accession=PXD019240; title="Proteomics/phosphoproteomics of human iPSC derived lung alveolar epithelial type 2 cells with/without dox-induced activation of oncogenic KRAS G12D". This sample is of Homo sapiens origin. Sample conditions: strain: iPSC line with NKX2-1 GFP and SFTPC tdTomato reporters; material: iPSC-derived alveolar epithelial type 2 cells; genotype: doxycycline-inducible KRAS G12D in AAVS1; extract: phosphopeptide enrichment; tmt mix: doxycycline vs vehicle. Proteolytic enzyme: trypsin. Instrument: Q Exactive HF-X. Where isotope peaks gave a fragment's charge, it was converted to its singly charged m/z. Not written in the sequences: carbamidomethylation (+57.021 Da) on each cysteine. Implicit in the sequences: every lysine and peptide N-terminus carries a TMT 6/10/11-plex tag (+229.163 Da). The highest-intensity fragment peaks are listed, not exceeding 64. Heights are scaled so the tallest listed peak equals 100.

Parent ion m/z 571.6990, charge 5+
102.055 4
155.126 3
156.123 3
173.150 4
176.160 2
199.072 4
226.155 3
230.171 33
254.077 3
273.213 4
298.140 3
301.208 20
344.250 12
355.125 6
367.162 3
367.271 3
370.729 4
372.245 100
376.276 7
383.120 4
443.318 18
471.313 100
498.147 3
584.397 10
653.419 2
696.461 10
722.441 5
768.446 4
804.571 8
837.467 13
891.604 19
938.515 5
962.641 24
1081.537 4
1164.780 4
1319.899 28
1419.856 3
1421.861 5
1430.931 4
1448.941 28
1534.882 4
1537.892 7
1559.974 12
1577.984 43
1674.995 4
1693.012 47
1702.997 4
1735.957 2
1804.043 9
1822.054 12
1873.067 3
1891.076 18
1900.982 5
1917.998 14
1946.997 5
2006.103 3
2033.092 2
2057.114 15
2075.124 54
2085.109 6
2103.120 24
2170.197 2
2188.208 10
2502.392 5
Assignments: 471.31 [b3] | 372.25 [b2] | 1693.01 [y9] | 1577.98 [y8] | 230.17 [tag ion] | 1319.90 [y6] | 1448.94 [y7] | 962.64 [y5] | 301.21 [b1] | 891.60 [y4] | 443.32 [a3] | 1891.08 [y11-98] | 1559.97 [y8-18] | 344.25 [a2] | 1822.05 [y10] | 584.40 [b4] | 1804.04 [y10-18] | 804.57 [y3] | 376.28 [y1] | 102.06 [immonium E] | 768.45 [b6-98] | 1675.00 [y9-18] | 273.21 [a1] | 1430.93 [y7-18] | 2006.10 [y12-98] | 367.27 [y2^2] | 653.42 [b5-98]
Best match: AAVLS[Phospho]DS[Phospho]EDEEKASAKK - 99%
Modified residues: phosphorylation on S5 and phosphorylation on S7; Elemental formula: C105[13C]16H206N24[15N]4O45P2; Calculated monoisotopic mass: 2853.4585 Da; Matched intensity: 69%; Cleavages seen: 14 of 16; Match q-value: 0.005; Protein: Protein IWS1 homolog (IWS1, Q96ST2); Observed mass: 2853.459 Da; Order not shown by the fragments: S5-S7